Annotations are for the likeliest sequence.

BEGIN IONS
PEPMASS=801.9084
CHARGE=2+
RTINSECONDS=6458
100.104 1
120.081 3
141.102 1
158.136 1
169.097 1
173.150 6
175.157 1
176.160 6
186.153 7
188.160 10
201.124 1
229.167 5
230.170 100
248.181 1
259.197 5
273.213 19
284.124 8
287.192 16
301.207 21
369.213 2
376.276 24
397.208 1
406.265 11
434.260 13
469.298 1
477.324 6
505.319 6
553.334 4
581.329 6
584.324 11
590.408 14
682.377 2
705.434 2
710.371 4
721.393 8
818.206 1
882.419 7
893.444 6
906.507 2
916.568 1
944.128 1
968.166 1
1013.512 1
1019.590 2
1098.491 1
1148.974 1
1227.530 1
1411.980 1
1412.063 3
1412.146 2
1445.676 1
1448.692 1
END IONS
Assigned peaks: cleaved tag = 230.170, y1 = 376.276, b1 = 287.192, b2 = 434.260, a2 = 406.265, y4 = 721.393, b6 = 882.419, y6 = 893.444, b3 = 581.329, y2 = 505.319, a1 = 259.197, a3 = 553.334, b4 = 710.371, Imm-F = 120.081, a4 = 682.377, b8 = 1098.491, b9 = 1227.530
Plausible peptides:
1. [TMT6plex]-GFFEGDSEEK[TMT6plex] (99%)
PTMs: a TMT 6/10/11-plex tag on the N-terminus and a TMT 6/10/11-plex tag on K10; Chemical formula: C66[13C]8H109N13[15N]2O24; Calculated monoisotopic mass: 1601.7979 Da; Share of listed intensity explained: 60%; Backbone bonds with an ion: 7 of 9; Precursor neutral mass: 1601.802 Da

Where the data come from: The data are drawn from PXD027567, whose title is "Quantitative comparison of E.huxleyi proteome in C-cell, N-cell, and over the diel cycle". The material is from Emiliania huxleyi. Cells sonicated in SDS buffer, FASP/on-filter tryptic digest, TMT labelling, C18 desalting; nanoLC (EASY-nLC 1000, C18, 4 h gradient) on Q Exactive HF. The peptides result from digestion with trypsin. Acquisition details: instrument Q Exactive HF, fragmentation HCD.